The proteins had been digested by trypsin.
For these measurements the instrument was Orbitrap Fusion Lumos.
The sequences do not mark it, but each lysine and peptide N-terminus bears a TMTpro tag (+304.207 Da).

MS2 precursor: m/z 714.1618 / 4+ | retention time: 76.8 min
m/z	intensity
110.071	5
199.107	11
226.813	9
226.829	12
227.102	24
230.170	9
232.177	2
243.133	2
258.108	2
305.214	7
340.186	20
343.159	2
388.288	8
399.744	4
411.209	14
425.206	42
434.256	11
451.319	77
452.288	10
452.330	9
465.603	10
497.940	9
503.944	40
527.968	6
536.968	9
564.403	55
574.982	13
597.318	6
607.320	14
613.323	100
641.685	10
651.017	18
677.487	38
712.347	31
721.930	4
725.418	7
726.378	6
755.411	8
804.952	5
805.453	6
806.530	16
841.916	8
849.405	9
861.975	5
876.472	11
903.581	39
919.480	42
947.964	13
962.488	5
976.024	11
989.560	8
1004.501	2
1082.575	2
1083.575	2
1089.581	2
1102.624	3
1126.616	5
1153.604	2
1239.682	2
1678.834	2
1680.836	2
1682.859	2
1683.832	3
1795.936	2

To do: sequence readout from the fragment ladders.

The neutral mass is 2852.618 Da for the 4+ precursor at m/z 714.1618.

Start at 19.018 (water plus a proton) and follow the y series from the C-terminus:
y1 451.319: +432.301 = K(+304.21)
y2 564.403: +113.084 = L/I
y3 677.487: +113.084 = L/I
y4 806.530: +129.043 = E
y5 903.581: +97.051 = P
Going from the last y ion to the whole peptide (MH+): 1950.04 = a gap, left open

b fragments, read from the N-terminus, starting with one proton (1.007):
b1 434.256: +433.249 = E with the terminal +304.21
b2 597.318: +163.062 = Y
b3 712.347: +115.029 = D
b4 849.405: +137.058 = H
b5 962.488: +113.083 = L/I

Joining the ladders at b 962.488 and y 903.581: 988.56 = a gap, left open

Reading, N- to C-terminus: EYDHL<gap 988.56>PELLK (unresolved stretches are given as masses). L stands for leucine or isoleucine, which have the same mass.

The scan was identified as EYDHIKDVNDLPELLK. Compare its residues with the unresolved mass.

The gap of 988.56 is K[TMTpro]DVNDL, calculated 988.551.
Total: 2852.611 Da calculated, 2852.618 Da from the precursor.

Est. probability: 99%
Fragment assignments: b_10+++ (613.323), y_1 (451.319), y_2 (564.403), b_10++ (919.480), b_4++ (425.206), b_7+++ (503.944), y_5 (903.581), y_3 (677.487), b_3 (712.347), int PE (227.102), int LPE (340.186), b_11+++ (651.017), y_4 (806.530), b_9+++ (574.982), int PE-CO (199.107), b_11++ (976.024), b_1 (434.256), b_6+++ (465.603), b_4 (849.405), b_8+++ (536.968), b_7++ (755.411), tag ion (305.214), b_2 (597.318), b_8++ M+1 (805.453), b_13+++ (726.378), b_9++ (861.975), b_5 (962.488), Imm-H (110.071), b_8++ (804.952), int EL (243.133), int NDL (343.159)